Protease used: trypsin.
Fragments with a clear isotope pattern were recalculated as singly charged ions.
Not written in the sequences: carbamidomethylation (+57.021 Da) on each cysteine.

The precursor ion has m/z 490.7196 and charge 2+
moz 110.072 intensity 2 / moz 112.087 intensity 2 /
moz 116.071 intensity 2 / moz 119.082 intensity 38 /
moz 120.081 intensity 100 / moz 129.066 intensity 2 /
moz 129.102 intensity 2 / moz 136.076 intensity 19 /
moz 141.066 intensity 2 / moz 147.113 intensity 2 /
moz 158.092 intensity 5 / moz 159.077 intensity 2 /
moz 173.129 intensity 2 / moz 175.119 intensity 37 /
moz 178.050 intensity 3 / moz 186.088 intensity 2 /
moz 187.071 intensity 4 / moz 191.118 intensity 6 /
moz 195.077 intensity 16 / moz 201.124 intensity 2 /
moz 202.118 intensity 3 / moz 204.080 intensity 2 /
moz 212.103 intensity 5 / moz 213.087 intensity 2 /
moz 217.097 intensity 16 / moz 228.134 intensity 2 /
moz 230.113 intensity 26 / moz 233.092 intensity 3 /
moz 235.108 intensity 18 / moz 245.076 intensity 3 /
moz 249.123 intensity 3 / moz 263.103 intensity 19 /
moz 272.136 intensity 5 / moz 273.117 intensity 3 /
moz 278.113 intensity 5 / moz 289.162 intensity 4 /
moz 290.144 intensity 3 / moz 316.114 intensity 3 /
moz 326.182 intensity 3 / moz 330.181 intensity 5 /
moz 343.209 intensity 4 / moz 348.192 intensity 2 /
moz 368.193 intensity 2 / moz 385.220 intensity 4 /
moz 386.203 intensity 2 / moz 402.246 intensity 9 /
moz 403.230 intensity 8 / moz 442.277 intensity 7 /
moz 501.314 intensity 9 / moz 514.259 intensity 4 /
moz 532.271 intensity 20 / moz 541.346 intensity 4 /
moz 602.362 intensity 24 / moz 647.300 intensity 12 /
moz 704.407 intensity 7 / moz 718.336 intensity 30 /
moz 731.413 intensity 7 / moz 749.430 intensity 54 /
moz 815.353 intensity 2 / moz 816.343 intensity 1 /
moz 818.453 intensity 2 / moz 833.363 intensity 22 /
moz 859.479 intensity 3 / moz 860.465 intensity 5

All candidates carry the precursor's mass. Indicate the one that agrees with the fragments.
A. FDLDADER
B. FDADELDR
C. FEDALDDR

Answer: B, FDADELDR. Matched b and y ions: 4 for A, 8 for B and 3 for C.

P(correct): 99%
Explained peaks:
112.087	R-NH3 immonium
120.081	F immonium
158.092	y1-NH3
159.077	int(DA-CO)
175.119	y1
187.071	int(DA)
235.108	a2
245.076	int(DE)
263.103	b2
272.136	y2-H2O
273.117	y2-NH3
290.144	y2
316.114	int(ADE)
385.220	y3-H2O
386.203	y3-NH3
403.230	y3
514.259	y4-H2O
532.271	y4
647.300	y5
718.336	y6
815.353	y7-H2O
816.343	y7-NH3
833.363	y7